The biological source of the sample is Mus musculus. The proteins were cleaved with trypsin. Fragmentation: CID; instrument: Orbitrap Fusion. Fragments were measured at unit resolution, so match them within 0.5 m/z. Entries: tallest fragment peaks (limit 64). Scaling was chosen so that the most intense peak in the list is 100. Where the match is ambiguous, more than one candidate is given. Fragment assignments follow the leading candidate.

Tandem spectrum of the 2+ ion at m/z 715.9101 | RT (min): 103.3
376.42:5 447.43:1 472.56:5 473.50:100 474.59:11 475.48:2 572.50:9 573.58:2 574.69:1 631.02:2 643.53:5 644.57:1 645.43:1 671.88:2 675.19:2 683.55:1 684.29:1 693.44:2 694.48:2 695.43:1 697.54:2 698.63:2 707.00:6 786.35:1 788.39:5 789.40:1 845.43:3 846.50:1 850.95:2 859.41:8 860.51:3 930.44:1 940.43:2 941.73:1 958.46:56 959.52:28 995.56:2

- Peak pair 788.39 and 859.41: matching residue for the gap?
  That is a gap of 71.02, so it matches alanine (A) (residue mass 71.04).

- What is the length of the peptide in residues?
  Peptide length = 11 residues.

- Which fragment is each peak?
  y1 = 376.42 | y2 = 473.50 | y2 13C = 474.59 | y3 = 572.50 | y3 13C = 573.58 | y4 = 643.53 | y4 13C = 644.57 | parent-18^2 = 707.00 | b7 = 788.39 | b7 13C = 789.40 | b8 = 859.41 | b8 13C = 860.51 | b9-18 = 940.43 | b9 = 958.46 | b9 13C = 959.52

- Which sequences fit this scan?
    AVIEDM(ox)LAVPK(tmt) - secure, 99%

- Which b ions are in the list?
  b7, b8 and b9.